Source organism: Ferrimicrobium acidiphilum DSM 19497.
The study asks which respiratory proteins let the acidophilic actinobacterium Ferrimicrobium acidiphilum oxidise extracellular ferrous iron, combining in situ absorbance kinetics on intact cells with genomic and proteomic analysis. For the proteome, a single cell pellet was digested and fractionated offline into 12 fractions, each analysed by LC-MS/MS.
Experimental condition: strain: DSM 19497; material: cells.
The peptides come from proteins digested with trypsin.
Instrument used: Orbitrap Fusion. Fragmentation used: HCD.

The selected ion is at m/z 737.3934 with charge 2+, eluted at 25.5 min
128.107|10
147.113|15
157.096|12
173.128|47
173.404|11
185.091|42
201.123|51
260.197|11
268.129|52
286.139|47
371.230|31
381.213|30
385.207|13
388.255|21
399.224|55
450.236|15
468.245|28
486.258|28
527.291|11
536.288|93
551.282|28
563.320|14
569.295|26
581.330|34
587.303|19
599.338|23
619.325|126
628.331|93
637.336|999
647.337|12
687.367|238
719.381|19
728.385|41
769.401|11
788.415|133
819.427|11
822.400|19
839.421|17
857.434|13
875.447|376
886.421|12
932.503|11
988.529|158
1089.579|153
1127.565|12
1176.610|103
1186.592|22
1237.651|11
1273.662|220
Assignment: VTPSTLSTPSDQLK
How sure: very high
Could also be: n/a
Elemental formula: C63H108N16O24 | Calculated monoisotopic mass: 1472.7722 Da | Share of listed intensity explained: 88% | Bond coverage: 10 of 13 | From protein: D-alanyl-D-alanine carboxypeptidase (FEAC_08450, A0A0D8FWD0) | Neutral mass: 1472.772 Da
Fragment assignments:
y12^2+: 637.336
y8: 875.447
y6: 687.367
y12: 1273.662
y9: 988.529
y10: 1089.579
y7: 788.415
y11: 1176.610
y10-H2O^2+: 536.288
y12-H2O^2+: 628.331
int. PSTL: 399.224
int. TPS-H2O: 268.129
b2: 201.123
a2: 173.128
int. TPS: 286.139
int. PS: 185.091
p-H2O^2+: 728.385
b6-H2O: 581.330
y3-NH3: 371.230
b5: 486.258
b5-H2O: 468.245
b6: 599.338
y3: 388.255
int. PSTLST: 587.303
y1: 147.113
y8-H2O: 857.434
b4: 385.207
int. PS-CO: 157.096
y2: 260.197